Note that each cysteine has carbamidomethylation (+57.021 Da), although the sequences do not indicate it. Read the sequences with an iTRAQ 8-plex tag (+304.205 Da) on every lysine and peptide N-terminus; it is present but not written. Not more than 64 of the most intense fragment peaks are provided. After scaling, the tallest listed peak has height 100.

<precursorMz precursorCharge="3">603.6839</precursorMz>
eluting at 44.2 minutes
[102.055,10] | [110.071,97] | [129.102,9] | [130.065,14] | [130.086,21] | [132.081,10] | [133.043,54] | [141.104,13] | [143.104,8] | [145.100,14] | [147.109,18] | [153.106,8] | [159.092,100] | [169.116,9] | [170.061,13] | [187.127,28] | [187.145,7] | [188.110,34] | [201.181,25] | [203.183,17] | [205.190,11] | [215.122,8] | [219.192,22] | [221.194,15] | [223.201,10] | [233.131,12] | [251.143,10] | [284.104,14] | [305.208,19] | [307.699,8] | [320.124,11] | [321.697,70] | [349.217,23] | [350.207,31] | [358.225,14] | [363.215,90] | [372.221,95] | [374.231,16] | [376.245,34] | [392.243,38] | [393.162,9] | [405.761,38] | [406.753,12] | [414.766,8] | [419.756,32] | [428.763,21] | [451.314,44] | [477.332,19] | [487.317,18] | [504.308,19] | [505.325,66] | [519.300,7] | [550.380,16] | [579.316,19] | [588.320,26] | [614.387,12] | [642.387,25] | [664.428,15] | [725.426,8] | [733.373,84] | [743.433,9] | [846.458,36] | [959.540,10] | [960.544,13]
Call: AQNDLIWNVK
Estimated confidence: 0.99
Chemical formula: C68[13C]14H133N21[15N]2O22 | Theoretical neutral mass: 1808.0406 Da | Share of listed intensity explained: 23% | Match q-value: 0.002 | Residues the ladder does not order: N3-D4
Annotated peaks:
[102.055,10] <unknown> | [110.071,97] <unknown> | [129.102,9] <unknown> | [130.065,14] <unknown> | [130.086,21] <unknown> | [132.081,10] <unknown> | [133.043,54] <unknown> | [141.104,13] <unknown> | [143.104,8] <unknown> | [145.100,14] <unknown> | [147.109,18] <unknown> | [153.106,8] <unknown> | [159.092,100] <W immonium> | [169.116,9] <unknown> | [170.061,13] <unknown> | [187.127,28] <unknown> | [187.145,7] <unknown> | [188.110,34] <unknown> | [201.181,25] <unknown> | [203.183,17] <unknown> | [205.190,11] <unknown> | [215.122,8] <unknown> | [219.192,22] <unknown> | [221.194,15] <unknown> | [223.201,10] <unknown> | [233.131,12] <unknown> | [251.143,10] <unknown> | [284.104,14] <unknown> | [305.208,19] <intact tag> | [307.699,8] <unknown> | [320.124,11] <unknown> | [321.697,70] <unknown> | [349.217,23] <unknown> | [350.207,31] <unknown> | [358.225,14] <unknown> | [363.215,90] <unknown> | [372.221,95] <unknown> | [374.231,16] <unknown> | [376.245,34] <b1> | [392.243,38] <unknown> | [393.162,9] <unknown> | [405.761,38] <unknown> | [406.753,12] <unknown> | [414.766,8] <unknown> | [419.756,32] <unknown> | [428.763,21] <unknown> | [451.314,44] <y1> | [477.332,19] <unknown> | [487.317,18] <unknown> | [504.308,19] <b2> | [505.325,66] <unknown> | [519.300,7] <unknown> | [550.380,16] <y2> | [579.316,19] <unknown> | [588.320,26] <unknown> | [614.387,12] <unknown> | [642.387,25] <unknown> | [664.428,15] <y3> | [725.426,8] <unknown> | [733.373,84] <b4> | [743.433,9] <unknown> | [846.458,36] <b5> | [959.540,10] <b6> | [960.544,13] <unknown>

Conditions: Organism(s): Capra hircus. The sample: strain: Anhui white goat; material: ovary; itraq mix: prepubertal and pubertal ovaries. The digestion used trypsin. Spectra were acquired on Q Exactive HF.